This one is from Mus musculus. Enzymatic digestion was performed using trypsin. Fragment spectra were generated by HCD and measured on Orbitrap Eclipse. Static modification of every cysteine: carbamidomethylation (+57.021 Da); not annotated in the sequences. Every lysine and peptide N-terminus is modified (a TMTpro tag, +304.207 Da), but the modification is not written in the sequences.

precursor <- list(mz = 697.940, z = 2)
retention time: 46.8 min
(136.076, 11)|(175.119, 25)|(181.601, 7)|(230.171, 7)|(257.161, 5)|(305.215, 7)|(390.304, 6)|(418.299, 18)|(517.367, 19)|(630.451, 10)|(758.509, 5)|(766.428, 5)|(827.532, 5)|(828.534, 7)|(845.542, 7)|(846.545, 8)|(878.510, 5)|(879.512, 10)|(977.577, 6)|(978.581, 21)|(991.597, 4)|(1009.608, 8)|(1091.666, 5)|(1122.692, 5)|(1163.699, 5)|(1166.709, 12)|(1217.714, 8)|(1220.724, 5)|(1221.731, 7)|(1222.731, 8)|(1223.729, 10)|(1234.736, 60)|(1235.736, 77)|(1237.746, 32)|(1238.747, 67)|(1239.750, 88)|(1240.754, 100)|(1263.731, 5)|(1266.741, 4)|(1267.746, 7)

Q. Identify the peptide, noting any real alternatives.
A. LVIQSYLVR (0.99)

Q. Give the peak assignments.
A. 136.076 = Y immonium; 175.119 = y(1); 257.161 = y(2)-NH3; 305.215 = intact tag; 390.304 = a(1); 418.299 = b(1); 517.367 = b(2); 630.451 = b(3); 758.509 = b(4); 827.532 = b(5)-H2O; 845.542 = b(5); 878.510 = y(7); 977.577 = y(8)

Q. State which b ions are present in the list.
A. b1, b2, b3, b4 and b5.